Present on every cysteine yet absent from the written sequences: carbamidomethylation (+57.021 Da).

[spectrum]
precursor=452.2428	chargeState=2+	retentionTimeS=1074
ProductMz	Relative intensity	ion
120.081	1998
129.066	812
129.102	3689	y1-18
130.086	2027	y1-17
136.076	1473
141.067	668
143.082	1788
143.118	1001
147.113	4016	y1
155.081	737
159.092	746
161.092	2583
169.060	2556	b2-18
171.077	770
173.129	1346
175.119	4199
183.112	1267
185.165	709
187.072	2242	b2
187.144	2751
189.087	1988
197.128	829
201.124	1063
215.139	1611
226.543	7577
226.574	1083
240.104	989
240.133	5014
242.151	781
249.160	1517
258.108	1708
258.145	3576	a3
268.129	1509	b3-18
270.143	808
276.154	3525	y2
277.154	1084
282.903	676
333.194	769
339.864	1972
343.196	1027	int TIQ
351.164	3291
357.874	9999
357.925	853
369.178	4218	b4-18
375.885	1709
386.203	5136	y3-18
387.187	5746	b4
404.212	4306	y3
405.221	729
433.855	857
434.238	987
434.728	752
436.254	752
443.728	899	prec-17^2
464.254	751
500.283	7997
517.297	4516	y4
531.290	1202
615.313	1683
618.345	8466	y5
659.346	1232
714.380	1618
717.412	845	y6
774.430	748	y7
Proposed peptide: EGVTIQEK
Chance of being right: 99%
Molecular formula: C38H66N10O15
Precursor error: +0.1 ppm
Explained intensity: 41%
Bond coverage: 7 of 7
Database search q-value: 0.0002
Source protein: FAD/NAD-binding domain-containing protein (FOMPIDRAFT_152902, S8DNR9)

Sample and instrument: Sample organism: Fomitopsis pinicola. Proteolysis was carried out with trypsin. Instrument = Orbitrap Exploris 480.